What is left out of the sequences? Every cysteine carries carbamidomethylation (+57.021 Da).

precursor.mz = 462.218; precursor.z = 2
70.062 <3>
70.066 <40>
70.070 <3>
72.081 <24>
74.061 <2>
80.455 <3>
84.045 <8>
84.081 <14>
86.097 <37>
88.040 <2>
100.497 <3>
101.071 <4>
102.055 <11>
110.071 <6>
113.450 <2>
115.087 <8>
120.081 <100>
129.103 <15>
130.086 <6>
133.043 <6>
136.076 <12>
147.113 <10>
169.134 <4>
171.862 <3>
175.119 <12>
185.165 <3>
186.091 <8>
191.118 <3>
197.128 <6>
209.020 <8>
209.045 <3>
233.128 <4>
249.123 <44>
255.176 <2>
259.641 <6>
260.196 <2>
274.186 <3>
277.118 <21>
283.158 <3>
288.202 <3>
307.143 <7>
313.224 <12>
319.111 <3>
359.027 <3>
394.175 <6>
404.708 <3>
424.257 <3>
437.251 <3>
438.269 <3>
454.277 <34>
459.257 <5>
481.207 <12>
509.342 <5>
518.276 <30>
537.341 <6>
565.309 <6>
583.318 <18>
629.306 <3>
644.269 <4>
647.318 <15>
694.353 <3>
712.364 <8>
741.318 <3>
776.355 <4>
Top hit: FEEPM[+15.9949]VR (confidence 0.98)
Modifications: oxidation on M5
Formula: C40H62N10O13S
Matched intensity: 58%
Bonds covered: 5 of 6
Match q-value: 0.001
From protein: Protein disulfide-isomerase (M513_04105, A0A085NG06)
Location: 205-211
Organism: Trichuris suis
Precursor neutral mass: 922.421 Da
Order not shown by the fragments: P4-M5
Peak identities: 70.066 [imm. P], 72.081 [imm. V], 84.045 [imm. E-H2O], 102.055 [imm. E], 120.081 [imm. F], 175.119 [y1+], 249.123 [a2+], 259.641 [y4++], 274.186 [y2+], 277.118 [b2+], 454.277 [y4-CH4SO+], 518.276 [y4+], 583.318 [y5-CH4SO+], 629.306 [y5-H2O+], 647.318 [y5+], 712.364 [y6-CH4SO+], 776.355 [y6+]

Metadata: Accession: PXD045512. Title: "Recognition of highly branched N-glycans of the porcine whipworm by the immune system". Organism: Trichuris suis. The study characterises N-glycans of the porcine whipworm Trichuris suis and tests their recognition by lectins, C-reactive protein and infected pig sera using a natural glycan microarray. The deposited LC-MS/MS run is a proteomic identification of a selected SDS-PAGE gel band from worm material. Cleavage enzyme: trypsin. Analysis was carried out on Q Exactive.